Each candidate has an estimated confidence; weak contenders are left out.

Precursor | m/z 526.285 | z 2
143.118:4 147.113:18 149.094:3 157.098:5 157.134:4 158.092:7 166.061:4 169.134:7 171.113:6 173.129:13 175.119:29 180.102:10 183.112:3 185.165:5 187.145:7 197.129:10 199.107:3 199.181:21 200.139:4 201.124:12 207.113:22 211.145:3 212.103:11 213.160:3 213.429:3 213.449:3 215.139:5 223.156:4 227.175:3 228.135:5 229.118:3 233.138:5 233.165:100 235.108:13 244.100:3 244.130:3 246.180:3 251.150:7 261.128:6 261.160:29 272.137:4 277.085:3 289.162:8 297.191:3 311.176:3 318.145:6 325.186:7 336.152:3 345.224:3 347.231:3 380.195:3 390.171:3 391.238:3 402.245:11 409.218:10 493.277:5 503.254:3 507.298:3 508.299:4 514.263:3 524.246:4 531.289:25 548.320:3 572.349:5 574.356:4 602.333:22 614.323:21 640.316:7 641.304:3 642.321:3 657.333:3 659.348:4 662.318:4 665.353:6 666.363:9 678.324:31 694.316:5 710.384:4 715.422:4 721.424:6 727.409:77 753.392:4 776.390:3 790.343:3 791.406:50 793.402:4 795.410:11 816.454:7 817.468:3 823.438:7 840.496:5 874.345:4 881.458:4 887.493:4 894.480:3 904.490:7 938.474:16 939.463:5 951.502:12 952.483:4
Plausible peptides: {"FILM(ox)EINR": "almost certain, 99%"}
Modifications: oxidation on M4
Molecular formula: C47H78N12O13S
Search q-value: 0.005
Measured neutral mass: 1050.555 Da
Ions assigned: 175.119: y1 | 289.162: y2 | 402.245: y3 | 531.289: y4 | 678.324: y5 | 791.406: y6 | 904.490: y7 | 261.160: b2 | 158.092: y1-17 | 272.137: y2-17 | 514.263: y4-17 | 614.323: y5-64 | 727.409: y6-64 | 840.496: y7-64 | 233.165: a2 | 390.171: int. LM(ox)E | 503.254: int. ILM(ox)E
Likely co-fragmented peptide: YATLPNIMK/2 at m/z 525.79, with 147.113: y1 | 235.108: b2 | 336.152: b3 | 391.238: y3 | 602.333: y5 | 715.422: y6

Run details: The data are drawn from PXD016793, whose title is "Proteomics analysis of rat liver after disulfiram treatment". Origin (species): Rattus norvegicus. The digesting enzyme was trypsin. Data were collected with HCD fragmentation on Q Exactive.